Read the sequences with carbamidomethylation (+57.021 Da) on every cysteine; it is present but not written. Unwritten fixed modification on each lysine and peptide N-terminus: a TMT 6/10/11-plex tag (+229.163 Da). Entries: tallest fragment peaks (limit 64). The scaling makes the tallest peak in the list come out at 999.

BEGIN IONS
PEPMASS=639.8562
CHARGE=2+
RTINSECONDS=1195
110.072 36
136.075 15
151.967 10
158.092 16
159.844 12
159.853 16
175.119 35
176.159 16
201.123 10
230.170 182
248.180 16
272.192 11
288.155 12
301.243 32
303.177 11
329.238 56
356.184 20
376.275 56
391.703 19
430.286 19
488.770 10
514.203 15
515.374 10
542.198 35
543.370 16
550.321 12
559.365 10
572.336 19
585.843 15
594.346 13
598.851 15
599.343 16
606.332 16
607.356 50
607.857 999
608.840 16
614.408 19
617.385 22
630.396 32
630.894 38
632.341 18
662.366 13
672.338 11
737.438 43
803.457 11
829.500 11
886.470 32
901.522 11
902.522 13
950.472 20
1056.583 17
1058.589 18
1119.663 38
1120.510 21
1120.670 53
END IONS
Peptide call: VTIATNM(ox)AGR, highly likely
Chemical formula: C50[13C]4H96N15[15N]O17S
Calculated mass: 1277.6965 Da
Precursor mass error: +1.1 ppm
Backbone bonds with an ion: 7 of 9
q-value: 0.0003
Taxon: Oceanidesulfovibrio marinus
Explained peaks:
* 158.092 = y1-NH3
* 175.119 = y1
* 230.170 = tag ion
* 301.243 = a1
* 303.177 = y3
* 329.238 = b1
* 430.286 = b2
* 515.374 = a3
* 543.370 = b3
* 607.857 = prec-CH4SO²⁺
* 614.408 = b4
* 672.338 = y7-CH4SO
* 829.500 = b6
* 886.470 = y9-CH4SO
* 950.472 = y9

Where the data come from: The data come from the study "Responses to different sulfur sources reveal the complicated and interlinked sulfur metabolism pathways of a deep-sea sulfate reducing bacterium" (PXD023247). Species sampled: Oceanidesulfovibrio marinus. The sample: run type: fraction series; strain: CS1; material: cells. The sample was digested using trypsin. Which instrument and fragmentation? Q Exactive Plus and HCD.